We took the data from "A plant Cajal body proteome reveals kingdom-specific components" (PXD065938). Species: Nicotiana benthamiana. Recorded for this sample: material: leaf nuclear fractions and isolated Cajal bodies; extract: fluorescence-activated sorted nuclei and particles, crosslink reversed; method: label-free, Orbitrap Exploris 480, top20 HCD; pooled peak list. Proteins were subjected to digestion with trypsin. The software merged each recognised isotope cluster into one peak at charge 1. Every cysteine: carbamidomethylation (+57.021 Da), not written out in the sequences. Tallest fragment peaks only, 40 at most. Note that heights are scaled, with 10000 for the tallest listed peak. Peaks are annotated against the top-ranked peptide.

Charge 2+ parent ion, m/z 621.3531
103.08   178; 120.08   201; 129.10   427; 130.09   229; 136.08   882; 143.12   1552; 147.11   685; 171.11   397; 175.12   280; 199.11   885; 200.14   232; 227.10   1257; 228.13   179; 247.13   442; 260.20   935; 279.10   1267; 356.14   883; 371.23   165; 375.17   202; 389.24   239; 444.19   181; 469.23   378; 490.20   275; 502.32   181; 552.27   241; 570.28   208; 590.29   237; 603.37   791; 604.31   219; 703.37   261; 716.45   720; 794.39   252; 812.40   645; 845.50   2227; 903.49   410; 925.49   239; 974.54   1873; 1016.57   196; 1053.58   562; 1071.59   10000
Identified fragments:
1071.59,y9
845.50,y7
974.54,y8
143.12,a2
227.10,internal PE
260.20,y2
199.11,internal PE-CO
356.14,internal PEE
603.37,y5
716.45,y6
147.11,y1
1053.58,y9-H2O
129.10,y1-H2O
171.11,b2
469.23,internal LPEE
389.24,y3
130.09,y1-NH3
570.28,internal PEEIT
502.32,y4
371.23,y3-H2O
Plausible peptides:
1. GLPEEITIEIK | 99%
Modifications: none
Calculated mass: 1240.6915 Da
Neutral mass: 1240.692 Da
Residues whose order the peaks leave open: G1-L2